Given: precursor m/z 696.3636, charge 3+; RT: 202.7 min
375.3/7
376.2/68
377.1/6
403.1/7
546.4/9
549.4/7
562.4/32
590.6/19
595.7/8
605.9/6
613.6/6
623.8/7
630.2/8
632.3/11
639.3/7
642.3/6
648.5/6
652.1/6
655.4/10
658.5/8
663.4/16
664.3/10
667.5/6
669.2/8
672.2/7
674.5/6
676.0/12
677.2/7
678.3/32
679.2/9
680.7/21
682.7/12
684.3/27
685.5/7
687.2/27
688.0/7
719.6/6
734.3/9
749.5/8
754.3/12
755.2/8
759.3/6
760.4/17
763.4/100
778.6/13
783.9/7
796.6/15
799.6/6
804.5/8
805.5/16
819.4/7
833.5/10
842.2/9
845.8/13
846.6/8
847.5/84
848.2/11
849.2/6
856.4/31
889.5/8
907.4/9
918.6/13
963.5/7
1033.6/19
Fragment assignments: y1 +K(tmt) = 376.2, y2 +W = 562.4, y3 +T = 663.4, y5 +ED = 907.4, y12++ = 819.4, y13++ +G = 848.2, b3 +(tmt)-YGV = 549.4, b5 +QG = 734.3, b6 +A = 805.5, b7 +L = 918.6, b8 +D = 1033.6, b10++ +FE = 655.4, b12++ +DT = 763.4, b13++ +W = 856.4, y1 iso1 = 377.1
Peptide call: (tmt)-YGVQGALDFEDTWK(tmt)
Posterior probability: 99%
PTMs: a TMT 6/10/11-plex tag on the N-terminus and a TMT 6/10/11-plex tag on K14 | Theoretical neutral mass: 2086.0777 Da | Intensity explained: 38% | Backbone bonds with an ion: 12 of 13 | Protein: Phytanoyl-CoA dioxygenase, peroxisomal (Phyh, P57093) | Location: 312-325 | Protein's organism: Rattus norvegicus | Order not fixed by the main ion series: Q4-G5

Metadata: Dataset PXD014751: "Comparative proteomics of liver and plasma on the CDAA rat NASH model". The biological source of the sample is Rattus norvegicus. Conditions of this sample: strain: Han Wistar (RjHan:WI); time: 12 weeks on diet; diet: CDAA and CSAA animals mixed in one TMT plex. The digesting enzyme was trypsin. Instrument: Orbitrap Fusion Lumos (fragmentation by CID). Fragment m/z values are accurate only to about 0.5.